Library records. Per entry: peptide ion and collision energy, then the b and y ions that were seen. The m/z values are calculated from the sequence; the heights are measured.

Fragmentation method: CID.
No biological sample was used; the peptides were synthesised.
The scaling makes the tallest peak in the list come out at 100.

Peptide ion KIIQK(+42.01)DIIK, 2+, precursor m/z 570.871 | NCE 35
242.186 8 b2
260.197 7 y2
327.221 2 b5++
355.270 7 b3
373.281 24 y3
384.734 4 b6++
441.276 2 b7++
450.282 3 y7++
483.329 3 b4
488.308 8 y4
506.824 4 y8++
653.434 5 b5
658.413 18 y5
768.461 48 b6
786.472 31 y6
881.545 35 b7
899.556 100 y7
994.630 45 b8
1012.640 49 y8

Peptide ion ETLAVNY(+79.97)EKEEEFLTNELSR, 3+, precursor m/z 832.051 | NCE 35
262.151 8 y2
344.182 3 b3
360.188 6 y6++
375.235 6 y3
415.219 5 b4
416.730 5 y7++
490.264 6 y8++
504.278 7 y4
514.287 7 b5
564.752 5 b9++
618.321 30 y5
619.307 8 y10++
628.330 3 b6
629.274 3 b10++
683.828 3 y11++
693.795 7 b11++
719.368 63 y6
747.875 5 y12++
758.316 17 b12++
812.397 15 y13++
871.360 4 b7
888.392 17 b14++
933.911 25 y14++
938.916 10 b15++
979.521 16 y8
990.933 100 y15++
995.938 3 b16++
1000.402 7 b8
1040.467 64 y16++
1060.459 9 b17++
1075.986 32 y17++
1108.563 12 y9
1117.001 14 b18++
1128.497 1 b9
1132.528 19 y18++
1160.517 8 b19++
1183.052 2 y19++
1237.606 2 y10
1257.540 1 b10
1386.583 4 b11
1515.625 5 b12

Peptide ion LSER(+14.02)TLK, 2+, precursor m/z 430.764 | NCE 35
147.113 19 y1
201.123 9 b2
260.197 5 y2
266.184 3 y4++
301.169 3 b5++
330.166 9 b3
357.711 7 b6++
361.245 6 y3
374.222 45 y6++
500.283 6 b4
531.361 19 y4
601.330 19 b5
660.404 29 y5
714.414 100 b6
747.436 29 y6

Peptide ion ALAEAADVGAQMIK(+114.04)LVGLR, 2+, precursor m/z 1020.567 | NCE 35
345.224 16 y3
385.208 2 b4
444.293 9 y4
456.245 3 b5
527.282 4 b6
557.377 20 y5
642.309 10 b7
699.916 2 y12++
741.378 12 b8
742.382 4 b14++
757.430 2 y13++
792.948 4 y14++
798.399 6 b9
799.515 37 y6
828.467 5 y15++
869.436 7 b10
892.988 4 y16++
912.599 17 y7
928.507 7 y17++
997.495 6 b11
1043.639 20 y8
1128.535 8 b12
1171.698 23 y9
1241.620 10 b13
1242.735 20 y10
1299.757 100 y11
1398.825 24 y12
1483.757 9 b14
1513.852 17 y13
1584.889 9 y14
1596.841 5 b15
1655.926 4 y15
1695.910 17 b16
1752.931 2 b17
1866.015 5 b18

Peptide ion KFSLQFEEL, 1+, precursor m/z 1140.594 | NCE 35
476.287 8 b4
537.255 3 y4
604.345 13 b5
665.314 4 y5
751.414 27 b6
778.398 3 y6
865.430 2 y7
880.456 54 b7
1009.499 100 b8
1012.499 8 y8

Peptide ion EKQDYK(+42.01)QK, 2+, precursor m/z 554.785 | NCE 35
251.119 6 b4++
258.145 15 b2
275.171 6 y2
332.650 4 b5++
386.203 14 b3
417.703 10 b6++
426.217 15 y6++
445.277 46 y3
481.733 9 b7++
490.264 63 y7++
501.230 34 b4
608.340 35 y4
664.294 5 b5
723.367 48 y5
834.399 20 b6
851.426 100 y6
962.458 21 b7
979.521 6 y7

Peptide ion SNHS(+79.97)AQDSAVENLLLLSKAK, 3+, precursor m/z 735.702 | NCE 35
218.150 5 y2
339.141 12 b3
346.245 10 y3
386.768 5 y7++
410.635 3 b7++
433.277 38 y4
443.310 5 y8++
454.151 5 b8++
489.669 10 b9++
500.332 15 y9++
506.139 3 b4
539.203 10 b10++
546.361 55 y5
564.853 23 y10++
577.177 5 b5
603.725 8 b11++
614.387 23 y11++
649.906 12 y12++
659.445 100 y6
660.746 55 b12++
693.422 45 y13++
705.235 15 b6
717.288 58 b13++
750.935 18 y14++
772.529 100 y7
773.830 47 b14++
814.965 25 y15++
820.262 20 b7
830.372 12 b15++
850.483 35 y16++
885.613 58 y8
886.914 15 b16++
907.294 8 b8
930.430 5 b17++
933.982 25 y17++
978.331 20 b9
994.478 5 b18++
999.656 38 y9
1002.512 10 y18++
1029.996 18 b19++
1059.533 3 y19++
1077.400 12 b10
1128.699 30 y10
1206.442 5 b11
1227.767 8 y11
1320.485 3 b12

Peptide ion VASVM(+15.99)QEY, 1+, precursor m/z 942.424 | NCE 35
311.124 1 y2
357.213 5 b4
439.182 11 y3
504.249 33 b5
586.218 77 y4
632.307 23 b6
685.286 12 y5
761.350 100 b7
772.318 31 y6
843.355 5 y7

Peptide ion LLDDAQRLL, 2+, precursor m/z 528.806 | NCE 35
227.175 24 b2
245.186 7 y2
342.202 11 b3
401.287 23 y3
406.717 22 b7++
415.722 6 y7++
457.229 10 b4
463.259 62 b8++
472.264 7 y8++
600.383 12 y5
656.325 9 b6
715.410 17 y6
812.426 23 b7
830.437 100 y7
925.510 10 b8
943.521 4 y8

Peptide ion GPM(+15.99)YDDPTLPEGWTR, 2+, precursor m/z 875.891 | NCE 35
276.167 2 y2
465.180 2 b4
519.267 5 y4
580.207 8 b5
648.310 2 y5
695.234 21 b6
745.363 100 y6
847.380 4 y14++
858.447 14 y7
893.335 3 b8
959.495 2 y8
1006.419 54 b9
1056.547 51 y9
1171.574 16 y10
1232.514 3 b11
1286.601 8 y11
1449.664 5 y12
1475.615 3 b13
1576.662 1 b14

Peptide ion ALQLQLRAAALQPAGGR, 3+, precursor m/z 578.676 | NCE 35
229.130 5 y5++
289.162 2 y3
293.159 2 y6++
313.187 3 b3
349.701 2 y7++
360.199 3 y4
385.219 2 y8++
412.261 2 b7++
420.738 1 y9++
426.271 2 b4
447.780 5 b8++
456.257 2 y10++
457.252 62 y5
483.298 20 b9++
518.817 41 b10++
534.307 4 y11++
554.330 5 b5
585.310 14 y6
590.849 4 y12++
639.388 100 b12++
654.878 6 y13++
667.414 3 b6
687.914 2 b13++
698.394 7 y7
711.420 5 y14++
723.433 3 b14++
769.432 9 y8
775.450 11 y15++
780.454 2 b16++
823.515 2 b7
840.469 1 y9
894.552 2 b8
911.506 2 y10
965.589 6 b9
1036.626 8 b10
1149.710 3 b11
1277.769 2 b12